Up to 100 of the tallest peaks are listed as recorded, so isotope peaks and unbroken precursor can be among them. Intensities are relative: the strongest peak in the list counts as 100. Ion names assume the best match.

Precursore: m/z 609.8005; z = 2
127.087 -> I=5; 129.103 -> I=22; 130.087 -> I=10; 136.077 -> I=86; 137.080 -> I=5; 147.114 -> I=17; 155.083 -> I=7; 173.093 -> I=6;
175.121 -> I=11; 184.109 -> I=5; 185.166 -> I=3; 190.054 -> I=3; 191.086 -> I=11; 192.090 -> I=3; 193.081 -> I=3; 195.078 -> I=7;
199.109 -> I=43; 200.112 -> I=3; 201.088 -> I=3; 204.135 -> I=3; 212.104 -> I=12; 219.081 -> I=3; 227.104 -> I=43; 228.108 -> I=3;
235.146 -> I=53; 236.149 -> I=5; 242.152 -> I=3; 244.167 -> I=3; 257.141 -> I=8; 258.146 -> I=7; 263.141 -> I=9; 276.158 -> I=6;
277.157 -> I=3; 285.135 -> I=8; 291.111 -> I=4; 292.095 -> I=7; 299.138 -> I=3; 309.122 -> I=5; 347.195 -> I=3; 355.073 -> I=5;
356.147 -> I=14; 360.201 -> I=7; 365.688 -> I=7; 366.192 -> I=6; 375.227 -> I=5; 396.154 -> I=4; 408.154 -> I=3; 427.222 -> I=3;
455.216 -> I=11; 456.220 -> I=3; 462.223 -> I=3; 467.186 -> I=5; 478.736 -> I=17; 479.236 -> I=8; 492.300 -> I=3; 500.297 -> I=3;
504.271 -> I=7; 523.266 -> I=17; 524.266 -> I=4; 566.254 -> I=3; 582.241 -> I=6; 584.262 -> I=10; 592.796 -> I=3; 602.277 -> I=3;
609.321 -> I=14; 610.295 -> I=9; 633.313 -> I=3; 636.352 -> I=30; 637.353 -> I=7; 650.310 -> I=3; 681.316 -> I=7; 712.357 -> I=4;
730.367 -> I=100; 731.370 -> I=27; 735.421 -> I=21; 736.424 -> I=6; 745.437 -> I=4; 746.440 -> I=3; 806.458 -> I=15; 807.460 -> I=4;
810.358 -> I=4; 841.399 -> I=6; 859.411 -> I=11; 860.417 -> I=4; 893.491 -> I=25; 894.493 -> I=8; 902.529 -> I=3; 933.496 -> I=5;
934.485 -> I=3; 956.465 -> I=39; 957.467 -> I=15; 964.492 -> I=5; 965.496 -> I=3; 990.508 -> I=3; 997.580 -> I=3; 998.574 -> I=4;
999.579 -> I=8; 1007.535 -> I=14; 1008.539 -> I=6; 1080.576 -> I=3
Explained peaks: [(129.103, "y(1)-H2O"), (130.087, "y(1)-NH3"), (136.077, "immonium Y"), (137.080, "immonium Y isotope"), (147.114, "y(1)"), (199.109, "int PE-CO"), (200.112, "int PE-CO isotope"), (227.104, "int PE"), (228.108, "int PE isotope"), (235.146, "a(2)"), (236.149, "a(2) isotope"), (258.146, "y(2)-H2O"), (263.141, "b(2)"), (276.158, "y(2)"), (356.147, "int EPE"), (365.688, "y(6) 2+"), (366.192, "y(6) 2+ isotope"), (375.227, "y(3)"), (455.216, "int PEEV"), (456.220, "int PEEV isotope"), (478.736, "y(8) 2+"), (479.236, "y(8) 2+ isotope"), (504.271, "y(4)"), (582.241, "int PEPEE"), (584.262, "int PEEVE"), (633.313, "y(5)"), (681.316, "int PEPEEV"), (712.357, "y(6)-H2O"), (730.367, "y(6)"), (731.370, "y(6) isotope"), (841.399, "y(7)-H2O"), (859.411, "y(7)"), (860.417, "y(7) isotope"), (956.465, "y(8)"), (957.467, "y(8) isotope")]
Shortlist:
1. VYPEPEEVEK (near certain)
Mods: none
Molecular formula: C55H83N11O20
Theoretical neutral mass: 1217.5816 Da
Precursor mass error: +4.0 ppm
Matched intensity: 60%
Backbone bonds with an ion: 8 of 9
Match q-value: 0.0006
From protein: Fatty acyl-CoA reductase (A0A8R2AKD1)
Protein positions: 171-180
Neutral mass: 1217.586 Da

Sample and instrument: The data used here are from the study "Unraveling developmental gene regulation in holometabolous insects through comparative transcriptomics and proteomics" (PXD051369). Species: Bombyx mori. Recorded for this sample: material: whole animal; time: egg, freshly laid (white); stage: egg. Proteolytic enzyme: trypsin. These are HCD spectra acquired on Orbitrap Exploris 480.